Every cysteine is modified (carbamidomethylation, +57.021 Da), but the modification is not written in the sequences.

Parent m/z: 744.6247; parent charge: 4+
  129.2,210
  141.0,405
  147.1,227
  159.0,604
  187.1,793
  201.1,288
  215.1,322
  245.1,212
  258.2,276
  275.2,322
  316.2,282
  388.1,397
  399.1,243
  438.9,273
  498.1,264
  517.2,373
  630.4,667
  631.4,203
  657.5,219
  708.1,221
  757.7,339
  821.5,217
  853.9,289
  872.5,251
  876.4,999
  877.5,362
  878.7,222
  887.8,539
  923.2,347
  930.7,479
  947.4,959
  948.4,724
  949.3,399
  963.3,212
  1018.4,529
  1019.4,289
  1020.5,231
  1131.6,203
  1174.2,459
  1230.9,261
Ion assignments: 147.1 = y1+ | 275.2 = y2+ | 388.1 = y3+ | 517.2 = y4+ | 630.4 = y5+ | 876.4 = y7+ | 438.9 = y7++ | 947.4 = y8+ | 1018.4 = y9+ | 1131.6 = y10+ | 1174.2 = y20++ | 1230.9 = y21++ | 853.9 = y22+++ | 887.8 = y23+++ | 930.7 = y24+++ | 187.1 = b2+ | 316.2 = b3+ | 923.2 = b16++ | 258.2 = y2-NH3+ | 399.1 = b4-H2O+ | 498.1 = b5-H2O+ | 159.0 = a2+ | 631.4 = y5+ 13C | 877.5 = y7+ 13C | 948.4 = y8+ 13C | 1019.4 = y9+ 13C
Plausible peptides:
1) ADQ(deam)TVLTEDEKKELENLAAMDLELQK (95%)
Modifications: deamidation on Q3
Bond coverage: 14 of 25
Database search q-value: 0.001
Source protein: Secretogranin-1 (CHGB, P05060)
Species: Homo sapiens
Observed mass: 2974.470 Da
Residues whose order the peaks leave open: A1-D2, T7-N16, M20-D21

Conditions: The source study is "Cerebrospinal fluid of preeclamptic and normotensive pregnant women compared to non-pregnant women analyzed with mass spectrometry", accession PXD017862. Sample origin: Homo sapiens. Sample conditions: material: cerebrospinal fluid. Proteins were cut into peptides with trypsin. Instrument: Orbitrap Fusion Lumos, HCD. Fragment masses are of low resolution, good to about 0.5 m/z.